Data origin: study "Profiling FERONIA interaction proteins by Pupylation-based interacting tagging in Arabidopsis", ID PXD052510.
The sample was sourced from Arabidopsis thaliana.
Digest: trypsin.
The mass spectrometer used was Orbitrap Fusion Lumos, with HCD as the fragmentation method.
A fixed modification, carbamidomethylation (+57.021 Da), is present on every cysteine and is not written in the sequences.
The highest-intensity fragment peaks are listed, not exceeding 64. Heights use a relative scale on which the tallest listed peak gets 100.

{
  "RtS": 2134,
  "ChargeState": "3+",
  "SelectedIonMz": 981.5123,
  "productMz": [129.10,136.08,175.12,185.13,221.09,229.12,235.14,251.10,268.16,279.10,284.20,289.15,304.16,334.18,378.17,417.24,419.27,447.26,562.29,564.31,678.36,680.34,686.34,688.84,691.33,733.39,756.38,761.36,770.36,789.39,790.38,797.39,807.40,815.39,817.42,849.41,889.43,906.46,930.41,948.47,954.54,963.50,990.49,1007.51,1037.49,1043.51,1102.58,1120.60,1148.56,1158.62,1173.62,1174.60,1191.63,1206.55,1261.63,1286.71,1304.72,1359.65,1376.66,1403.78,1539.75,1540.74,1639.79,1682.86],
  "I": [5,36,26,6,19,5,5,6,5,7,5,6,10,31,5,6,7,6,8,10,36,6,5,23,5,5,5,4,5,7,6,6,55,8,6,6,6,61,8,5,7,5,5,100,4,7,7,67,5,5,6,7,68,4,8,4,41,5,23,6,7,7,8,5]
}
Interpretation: YGLLDESQNKLDYVLALTVENFLER
Estimated confidence: 99%
Molecular formula: C133H208N32O43
Calculated mass: 2941.5073 Da
Error: +2.6 ppm
Matched intensity: 84%
Cleavages seen: 20 of 24
Neutral mass: 2941.515 Da
Annotation: 175.12 is y1, 304.16 is y2, 417.24 is y3, 564.31 is y4, 678.36 is y5, 807.40 is y6, 906.46 is y7, 1007.51 is y8, 1120.60 is y9, 1191.63 is y10, 1304.72 is y11, 1403.78 is y12, 221.09 is b2, 334.18 is b3, 447.26 is b4, 562.29 is b5, 691.33 is b6, 1148.56 is b10, 1261.63 is b11, 1376.66 is b12, 688.84 is b12++, 770.36 is b13++, 789.39 is y6-H2O, 889.43 is y7-NH3, 990.49 is y8-NH3, 1102.58 is y9-H2O, 1173.62 is y10-H2O, 1174.60 is y10-NH3, 1286.71 is y11-H2O, 1359.65 is b12-NH3, 761.36 is b13-H2O++, 419.27 is a4, 185.13 is int LA, 229.12 is int LD, 251.10 is int DY-CO, 279.10 is int DY, 284.20 is int GLL, 378.17 is int DYV, 136.08 is imm Y